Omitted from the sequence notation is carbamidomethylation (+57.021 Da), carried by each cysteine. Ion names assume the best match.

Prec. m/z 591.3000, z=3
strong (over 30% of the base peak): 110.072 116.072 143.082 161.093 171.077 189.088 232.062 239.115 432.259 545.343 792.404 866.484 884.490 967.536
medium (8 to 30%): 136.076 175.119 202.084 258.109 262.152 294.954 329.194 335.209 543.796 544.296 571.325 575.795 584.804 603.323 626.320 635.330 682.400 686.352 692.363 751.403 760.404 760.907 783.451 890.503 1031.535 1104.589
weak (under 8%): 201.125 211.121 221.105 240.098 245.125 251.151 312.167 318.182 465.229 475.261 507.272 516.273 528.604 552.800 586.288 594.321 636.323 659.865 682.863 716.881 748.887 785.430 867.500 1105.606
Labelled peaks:
mz,ion
175.119,y1 +R
262.152,y2 +S
432.259,y4 +GI
545.343,y5 +L
682.400,y6 +H
783.451,y7 +T
1031.535,y9 +TM[Oxidation]
516.273,y9(2+)
584.804,y10(2+) +H
635.330,y11(2+) +T
748.887,y13(2+) +NL
792.404,y14(2+) +S
528.604,y14(3+)
189.088,b2 +ST
245.125,y2-NH3
866.484,y8-CH4SO
967.536,y9-CH4SO
507.272,y9-H2O(2+)
1104.589,y10-CH4SO
552.800,y10-CH4SO(2+)
575.795,y10-H2O(2+)
603.323,y11-CH4SO(2+)
626.320,y11-H2O(2+)
682.863,y12-H2O(2+)
760.404,y14-CH4SO(2+)
171.077,b2-H2O
258.109,b3-H2O
586.288,b6-H2O
161.093,a2
201.125,IS internal
202.084,SN internal
211.121,TH-CO internal
221.105,TH-H2O internal
239.115,TH internal
251.151,HL internal
110.072,H immonium
760.907,y14-CH4SO(2+)+i
Leading candidate: STSNLTHTM[Oxidation]THLGISR
Reliability: 99%
Could also be: none close
Chemical formula: C72H122N24O26S
Share of listed intensity explained: 68%
Cleavages seen: 11 of 15
Organism: Homo sapiens
Measured neutral mass: 1770.878 Da

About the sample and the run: Source species: Homo sapiens. The technique used to fragment the peptides was HCD.